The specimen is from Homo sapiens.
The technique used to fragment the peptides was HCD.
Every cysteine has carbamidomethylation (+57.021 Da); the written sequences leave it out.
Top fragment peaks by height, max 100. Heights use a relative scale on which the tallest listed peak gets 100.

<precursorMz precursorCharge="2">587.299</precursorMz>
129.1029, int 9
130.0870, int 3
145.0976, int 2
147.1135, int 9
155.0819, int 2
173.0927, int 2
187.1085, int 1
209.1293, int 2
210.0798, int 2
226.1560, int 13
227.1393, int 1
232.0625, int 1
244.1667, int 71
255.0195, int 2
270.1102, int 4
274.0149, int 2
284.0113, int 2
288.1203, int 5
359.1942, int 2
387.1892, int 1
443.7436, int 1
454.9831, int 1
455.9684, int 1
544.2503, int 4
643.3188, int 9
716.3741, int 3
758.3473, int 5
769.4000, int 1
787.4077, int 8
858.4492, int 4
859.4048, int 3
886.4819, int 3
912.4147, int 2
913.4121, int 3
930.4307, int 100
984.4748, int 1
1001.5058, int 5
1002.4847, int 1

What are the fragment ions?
[(129.1029, "y1-H2O"), (130.0870, "y1-NH3"), (145.0976, "a2"), (147.1135, "y1"), (155.0819, "b2-H2O"), (173.0927, "b2"), (226.1560, "y2-H2O"), (227.1393, "y2-NH3"), (244.1667, "y2"), (270.1102, "b3-H2O"), (288.1203, "b3"), (359.1942, "y3"), (387.1892, "b4"), (443.7436, "y8^2+"), (716.3741, "y6"), (769.4000, "y7-H2O"), (787.4077, "y7"), (886.4819, "y8"), (912.4147, "b9-H2O"), (913.4121, "b9-NH3"), (930.4307, "b9"), (984.4748, "y9-NH3"), (1001.5058, "y9")]

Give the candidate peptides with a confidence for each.
ATDVASRNDPK, 99%

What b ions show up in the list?
b2, b3, b4 and b9.